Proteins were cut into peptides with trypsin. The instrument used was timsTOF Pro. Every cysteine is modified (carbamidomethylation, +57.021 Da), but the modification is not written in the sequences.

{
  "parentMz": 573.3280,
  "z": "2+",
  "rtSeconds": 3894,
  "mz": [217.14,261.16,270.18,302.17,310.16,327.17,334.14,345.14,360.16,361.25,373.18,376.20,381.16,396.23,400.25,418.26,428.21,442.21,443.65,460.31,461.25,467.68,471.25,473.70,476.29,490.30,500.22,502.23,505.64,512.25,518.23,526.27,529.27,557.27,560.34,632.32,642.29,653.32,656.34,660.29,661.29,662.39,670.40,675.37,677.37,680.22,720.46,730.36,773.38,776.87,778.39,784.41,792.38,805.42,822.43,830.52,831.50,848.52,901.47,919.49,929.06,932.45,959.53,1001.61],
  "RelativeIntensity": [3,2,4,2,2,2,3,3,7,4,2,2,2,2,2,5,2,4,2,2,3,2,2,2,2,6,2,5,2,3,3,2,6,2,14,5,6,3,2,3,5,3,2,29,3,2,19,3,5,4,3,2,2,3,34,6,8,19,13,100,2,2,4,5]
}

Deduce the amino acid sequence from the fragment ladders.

A neutral mass of 1144.641 Da follows from the precursor at m/z 573.3280 with charge 2+.

Series: y; read from: C-terminus; start: water plus a proton (19.018):
y? 361.25: +342.23 = a gap that this step does not resolve
y? 418.26: +57.01 = G
y? 560.34: +142.08 = tentatively A + A
y? 675.37: +115.03 = D
y? 822.43: +147.06 = F
y? 919.49: +97.06 = P
From the last y ion to the whole peptide (MH+): 226.16 = tentatively L/I + L/I

The steps fix [gap 226.16]PFD[gap 142.08]G[gap 342.23], where a mass stands for residues that they leave open.

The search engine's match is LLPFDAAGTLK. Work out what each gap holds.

226.16 Da is LL, whose residues add up to 226.168.
142.08 Da is AA, whose residues add up to 142.074.
342.23 Da is TLK, whose residues add up to 342.227.
The whole peptide comes to 1144.649 Da, against 1144.641 measured.

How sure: 99%
What each peak is: 361.25 [y3] | 400.25 [y4-H2O] | 418.26 [y4] | 560.34 [y6] | 675.37 [y7] | 805.42 [y8-NH3] | 822.43 [y8] | 901.47 [y9-H2O] | 919.49 [y9]